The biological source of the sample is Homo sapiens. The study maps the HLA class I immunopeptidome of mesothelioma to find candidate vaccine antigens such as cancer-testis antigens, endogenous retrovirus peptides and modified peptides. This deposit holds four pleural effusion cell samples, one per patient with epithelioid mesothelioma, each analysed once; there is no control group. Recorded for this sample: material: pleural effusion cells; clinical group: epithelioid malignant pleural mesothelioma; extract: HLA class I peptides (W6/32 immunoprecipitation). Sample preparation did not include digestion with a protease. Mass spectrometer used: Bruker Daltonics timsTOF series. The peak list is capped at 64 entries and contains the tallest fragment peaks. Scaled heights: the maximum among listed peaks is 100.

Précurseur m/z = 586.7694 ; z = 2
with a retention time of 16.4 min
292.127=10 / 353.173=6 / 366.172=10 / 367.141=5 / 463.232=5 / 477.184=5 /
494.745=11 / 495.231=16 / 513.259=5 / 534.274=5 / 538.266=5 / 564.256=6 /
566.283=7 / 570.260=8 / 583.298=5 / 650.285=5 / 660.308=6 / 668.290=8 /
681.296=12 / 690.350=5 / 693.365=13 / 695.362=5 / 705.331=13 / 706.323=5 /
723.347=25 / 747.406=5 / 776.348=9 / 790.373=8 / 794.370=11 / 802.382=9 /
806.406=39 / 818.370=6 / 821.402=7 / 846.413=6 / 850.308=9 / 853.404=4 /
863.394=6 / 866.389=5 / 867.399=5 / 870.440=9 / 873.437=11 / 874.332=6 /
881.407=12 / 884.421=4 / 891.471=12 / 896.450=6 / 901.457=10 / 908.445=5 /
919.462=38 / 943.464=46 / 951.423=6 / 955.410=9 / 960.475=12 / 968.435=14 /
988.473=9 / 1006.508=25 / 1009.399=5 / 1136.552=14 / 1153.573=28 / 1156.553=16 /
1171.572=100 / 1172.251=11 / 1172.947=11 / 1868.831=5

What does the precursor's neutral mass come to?
(m/z − 1.00728) × 2 = 1171.524 Da.

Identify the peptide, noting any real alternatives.
- DNHKADISSW - 0.99

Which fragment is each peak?
292.127 -> y2 | 367.141 -> b3 | 463.232 -> y8-H2O++ | 495.231 -> b4 | 538.266 -> a5 | 566.283 -> b5 | 660.308 -> y6-H2O | 681.296 -> b6 | 776.348 -> b7-H2O | 794.370 -> b7 | 806.406 -> y7 | 863.394 -> b8-H2O | 881.407 -> b8 | 943.464 -> y8 | 951.423 -> b9-NH3 | 968.435 -> b9

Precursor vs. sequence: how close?
Taking 586.7702 as the calculated m/z, the error equals -1.3 ppm.